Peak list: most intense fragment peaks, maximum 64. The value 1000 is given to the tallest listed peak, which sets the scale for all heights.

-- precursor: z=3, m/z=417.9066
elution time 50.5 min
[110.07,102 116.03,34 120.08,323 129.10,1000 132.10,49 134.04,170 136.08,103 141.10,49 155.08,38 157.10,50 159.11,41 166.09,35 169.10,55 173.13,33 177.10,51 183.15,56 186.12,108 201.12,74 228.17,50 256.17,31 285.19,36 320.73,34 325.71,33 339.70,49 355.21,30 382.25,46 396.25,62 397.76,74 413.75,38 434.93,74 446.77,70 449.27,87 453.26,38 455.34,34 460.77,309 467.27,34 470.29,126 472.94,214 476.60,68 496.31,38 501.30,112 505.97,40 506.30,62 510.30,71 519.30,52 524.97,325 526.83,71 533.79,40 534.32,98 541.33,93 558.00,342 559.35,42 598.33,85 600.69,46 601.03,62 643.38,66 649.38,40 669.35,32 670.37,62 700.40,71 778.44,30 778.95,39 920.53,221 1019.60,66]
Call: SALHRIIEVVD (99%)
Modified residues: none
Cleavages seen: 5 of 10
Taxon: Homo sapiens
Annotation:
ion	m/z
imm H	110.07
y1-H2O	116.03
y1	134.04
b6^2	339.70
b7^2	396.25
b8^2	460.77
b9-H2O^2	501.30
b9^2	510.30
b8	920.53
b9	1019.60

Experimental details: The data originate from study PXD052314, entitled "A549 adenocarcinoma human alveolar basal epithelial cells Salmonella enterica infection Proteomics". The study covers Escherichia coli and Homo sapiens. Sample details: strain: A549; material: cells. Peptides analyzed as is, no protease digest. Tandem mass spectra were obtained on Orbitrap Exploris 480 by means of HCD fragmentation.